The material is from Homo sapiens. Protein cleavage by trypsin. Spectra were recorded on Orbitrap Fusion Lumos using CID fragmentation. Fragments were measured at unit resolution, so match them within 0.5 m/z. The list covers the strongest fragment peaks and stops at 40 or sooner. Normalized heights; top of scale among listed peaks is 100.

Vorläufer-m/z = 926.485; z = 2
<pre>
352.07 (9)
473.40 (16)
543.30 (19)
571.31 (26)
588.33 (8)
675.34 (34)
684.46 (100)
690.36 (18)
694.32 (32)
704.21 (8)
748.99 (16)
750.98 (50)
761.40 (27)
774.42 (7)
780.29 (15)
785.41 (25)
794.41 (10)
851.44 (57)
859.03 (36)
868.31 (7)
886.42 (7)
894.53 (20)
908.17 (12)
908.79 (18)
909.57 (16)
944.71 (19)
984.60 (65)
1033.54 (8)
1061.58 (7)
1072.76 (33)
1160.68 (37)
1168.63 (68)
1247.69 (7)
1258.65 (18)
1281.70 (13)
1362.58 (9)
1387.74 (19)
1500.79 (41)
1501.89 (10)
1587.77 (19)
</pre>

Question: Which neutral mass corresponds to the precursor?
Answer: The neutral mass is 1850.955 Da, from (m/z − 1.00728) × 2.

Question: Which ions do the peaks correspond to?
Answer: 352.07: y3, 780.29: y7, 908.17: y8, 1168.63: y10, 1281.70: y11, 571.31: b3, 684.46: b4, 944.71: b6, 1072.76: b7, 1258.65: b9, 1387.74: b10, 1500.79: b11, 1587.77: b12, 543.30: a3, 1501.89: b11 iso1

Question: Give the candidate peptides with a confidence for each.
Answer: [+229.1629]-VLELPYQGEELSM[+15.9949]V (confidence 0.99)

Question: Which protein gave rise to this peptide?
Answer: Leukocyte elastase inhibitor (SERPINB1, P30740), residues 216 to 229.